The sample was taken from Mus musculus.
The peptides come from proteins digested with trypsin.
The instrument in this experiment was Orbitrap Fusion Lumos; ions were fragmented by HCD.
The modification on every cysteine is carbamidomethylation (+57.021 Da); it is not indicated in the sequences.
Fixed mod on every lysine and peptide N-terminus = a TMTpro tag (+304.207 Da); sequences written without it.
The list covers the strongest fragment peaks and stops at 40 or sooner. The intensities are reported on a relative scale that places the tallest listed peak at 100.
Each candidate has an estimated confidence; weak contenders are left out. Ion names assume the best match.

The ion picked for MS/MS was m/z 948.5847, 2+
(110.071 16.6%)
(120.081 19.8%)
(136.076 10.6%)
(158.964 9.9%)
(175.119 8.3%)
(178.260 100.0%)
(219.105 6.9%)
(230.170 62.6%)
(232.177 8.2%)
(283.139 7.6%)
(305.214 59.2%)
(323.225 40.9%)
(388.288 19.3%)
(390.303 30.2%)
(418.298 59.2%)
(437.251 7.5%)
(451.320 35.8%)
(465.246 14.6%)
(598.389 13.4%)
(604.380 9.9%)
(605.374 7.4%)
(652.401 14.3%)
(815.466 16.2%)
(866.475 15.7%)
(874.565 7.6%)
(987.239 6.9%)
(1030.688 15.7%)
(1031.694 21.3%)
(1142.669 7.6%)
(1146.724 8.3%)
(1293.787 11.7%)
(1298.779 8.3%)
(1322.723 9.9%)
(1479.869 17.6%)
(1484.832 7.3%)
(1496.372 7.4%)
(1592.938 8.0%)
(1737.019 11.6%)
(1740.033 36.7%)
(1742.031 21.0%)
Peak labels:
ion	m/z
whole tag	305.214
b1	418.298
y1	451.320
a1	390.303
imm(F)	120.081
y3	1030.688
b4	866.475
y2	598.389
b2	604.380
b5	1298.779
Proposed peptides:
1) IWFDKFK (98%)
Elemental formula: C75[13C]21H145N13[15N]6O19
Monoisotopic mass: 1895.1491 Da
Precursor error: +3.0 ppm
Intensity explained: 33%
Bond coverage: 5 of 6
Organism: Mus musculus
Precursor neutral mass: 1895.155 Da